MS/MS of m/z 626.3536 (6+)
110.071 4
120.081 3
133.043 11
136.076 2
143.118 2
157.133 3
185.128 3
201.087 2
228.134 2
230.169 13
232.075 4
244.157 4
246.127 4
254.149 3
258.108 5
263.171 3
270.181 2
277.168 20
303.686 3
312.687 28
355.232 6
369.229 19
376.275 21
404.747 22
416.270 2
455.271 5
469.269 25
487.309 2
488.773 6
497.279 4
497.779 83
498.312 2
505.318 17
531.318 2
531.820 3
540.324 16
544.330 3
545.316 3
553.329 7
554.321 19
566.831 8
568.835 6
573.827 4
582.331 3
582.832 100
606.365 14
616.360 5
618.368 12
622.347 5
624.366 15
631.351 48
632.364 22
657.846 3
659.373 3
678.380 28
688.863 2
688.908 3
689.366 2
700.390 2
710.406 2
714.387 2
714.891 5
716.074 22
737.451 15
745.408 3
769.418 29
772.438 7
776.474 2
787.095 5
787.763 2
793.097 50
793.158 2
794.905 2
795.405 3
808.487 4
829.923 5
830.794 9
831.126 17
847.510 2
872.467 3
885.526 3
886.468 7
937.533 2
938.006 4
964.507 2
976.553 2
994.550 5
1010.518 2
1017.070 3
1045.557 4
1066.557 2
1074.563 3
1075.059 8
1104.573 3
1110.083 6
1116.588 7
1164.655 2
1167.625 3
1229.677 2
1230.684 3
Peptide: [TMT6plex]-VSHALAEGLGVIAC[Carbamidomethyl]IGEK[TMT6plex]LDEREAGITEK[TMT6plex]
Posterior probability: 0.99
Molecular formula: C155[13C]12H281N40[15N]3O51S
Monoisotopic mass: 3752.0751 Da
Backbone bonds with an ion: 26 of 28
Source protein: Triosephosphate isomerase (Tpi1, P17751)
Residues: 114-142
Peaks accounted for: b10^2+ at 582.832, b8^2+ at 497.779, y17^3+ at 793.097, y9^2+ at 631.351, y16^3+ at 769.418, y14^3+ at 678.380, b4^2+ at 312.687, b7^2+ at 469.269, b11^2+ at 632.364, y15^3+ at 716.074, b6^2+ at 404.747, y1 at 376.275, b3^2+ at 277.168, b5^2+ at 369.229, b9^2+ at 554.321, y2 at 505.318, y18^3+ M+1 at 831.126, b5 at 737.451, b4 at 624.366, y3 at 606.365, whole tag at 230.169, immonium C(cam) at 133.043, y18^3+ at 830.794, y8^2+ at 566.831, b3 at 553.329, y9-18^2+ at 622.347, int. AEG at 258.108, b8 at 994.550, y12^3+ at 616.360, b6 at 808.487, b10-18^2+ at 573.827, y2-18^2+ at 244.157, int. AC[Carbamidomethyl] at 232.075, immonium H at 110.071, y13^3+ at 659.373, int. AL at 185.128, b9-18^2+ at 545.316, y14^2+ at 1017.070, y3^2+ at 303.686, int. GEK[TMT6plex] at 544.330, y11^2+ at 745.408, int. AL-28 at 157.133, b12^2+ at 688.908, y5 at 776.474, b2 at 416.270, y6 at 847.510, b7 at 937.533, y2-18 at 487.309, int. LGV at 270.181, y10^2+ M+1 at 689.366, b10 at 1164.655, y10^2+ at 688.863, y7 at 976.553, int. GLG at 228.134, int. AE at 201.087

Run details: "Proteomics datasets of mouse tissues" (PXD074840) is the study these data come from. The biological source of the sample is Mus musculus. Experimental condition: strain: C57BL/6N; sex: male and female mixed in TMT set. The digest was prepared with trypsin. The fragmentation method was HCD, and the measurements were made on Orbitrap Exploris 240.